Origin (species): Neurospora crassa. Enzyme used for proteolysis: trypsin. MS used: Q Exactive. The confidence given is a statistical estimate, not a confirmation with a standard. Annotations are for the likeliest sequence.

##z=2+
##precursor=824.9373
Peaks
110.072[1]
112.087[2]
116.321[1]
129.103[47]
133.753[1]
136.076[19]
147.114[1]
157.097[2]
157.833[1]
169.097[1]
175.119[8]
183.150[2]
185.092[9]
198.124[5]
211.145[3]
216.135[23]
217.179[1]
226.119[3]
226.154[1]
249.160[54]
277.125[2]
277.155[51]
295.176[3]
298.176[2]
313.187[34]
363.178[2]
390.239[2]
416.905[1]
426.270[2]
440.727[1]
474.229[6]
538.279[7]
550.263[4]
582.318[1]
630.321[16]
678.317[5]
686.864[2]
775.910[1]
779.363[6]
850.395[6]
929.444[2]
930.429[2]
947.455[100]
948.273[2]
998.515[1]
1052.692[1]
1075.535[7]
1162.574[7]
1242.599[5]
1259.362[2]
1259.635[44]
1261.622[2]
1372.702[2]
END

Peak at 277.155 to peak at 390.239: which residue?
For a gap of 113.084, the match is leucine or isoleucine (L/I), with residue mass 113.084.

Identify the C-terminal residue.
That is arginine (R).

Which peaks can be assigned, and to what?
175.119 y1+ | 550.263 y5+ | 678.317 y6+ | 779.363 y7+ | 850.395 y8+ | 947.455 y9+ | 474.229 y9++ | 538.279 y10++ | 1162.574 y11+ | 1259.635 y12+ | 630.321 y12++ | 686.864 y13++ | 277.155 b2+ | 390.239 b3+ | 929.444 y9-H2O+ | 930.429 y9-NH3+ | 1242.599 y12-NH3+ | 249.160 a2+ | 157.097 int. PS-CO | 169.097 int. PA | 183.150 int. LP-CO | 185.092 int. PS | 198.124 int. SK-H2O | 211.145 int. LP | 216.135 int. SK | 226.154 int. KP | 295.176 int. PSK-H2O | 298.176 int. LPS | 313.187 int. PSK | 426.270 int. LPSK | 112.087 imm(R-NH3) | 136.076 imm(Y)

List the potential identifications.
IYLPSKPATQSSNSR
Estimated confidence: very strong